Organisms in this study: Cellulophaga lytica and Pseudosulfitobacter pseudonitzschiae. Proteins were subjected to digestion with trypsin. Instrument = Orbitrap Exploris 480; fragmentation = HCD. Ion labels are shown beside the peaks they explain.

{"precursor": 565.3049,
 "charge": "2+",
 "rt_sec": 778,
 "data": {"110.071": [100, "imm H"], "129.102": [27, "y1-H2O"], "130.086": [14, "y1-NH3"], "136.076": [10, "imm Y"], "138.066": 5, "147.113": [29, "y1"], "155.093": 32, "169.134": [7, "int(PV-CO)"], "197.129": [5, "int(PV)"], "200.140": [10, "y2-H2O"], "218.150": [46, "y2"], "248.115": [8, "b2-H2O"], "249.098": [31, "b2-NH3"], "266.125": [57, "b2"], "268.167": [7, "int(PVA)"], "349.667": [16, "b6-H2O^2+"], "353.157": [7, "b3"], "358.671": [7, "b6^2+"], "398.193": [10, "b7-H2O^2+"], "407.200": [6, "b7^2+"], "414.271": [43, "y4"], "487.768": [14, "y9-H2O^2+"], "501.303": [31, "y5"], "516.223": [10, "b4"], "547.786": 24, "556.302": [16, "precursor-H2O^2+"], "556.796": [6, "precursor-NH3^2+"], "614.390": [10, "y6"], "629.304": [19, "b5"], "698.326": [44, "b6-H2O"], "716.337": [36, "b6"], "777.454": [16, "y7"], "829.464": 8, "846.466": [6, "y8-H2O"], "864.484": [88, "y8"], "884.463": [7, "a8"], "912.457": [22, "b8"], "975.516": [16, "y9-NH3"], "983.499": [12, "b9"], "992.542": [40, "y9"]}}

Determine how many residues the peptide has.
Its length is 10 residues.

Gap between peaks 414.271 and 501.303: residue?
With a residue mass of 87.032, serine (S) matches the gap of 87.032.

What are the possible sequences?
{"HQSYISPVAK": 0.99}

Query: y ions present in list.
y1, y2, y4, y5, y6, y7, y8 and y9.

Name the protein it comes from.
3-dehydroquinate dehydratase (aroQ, F0RGK6, Cellulophaga lytica), residues 109 to 118.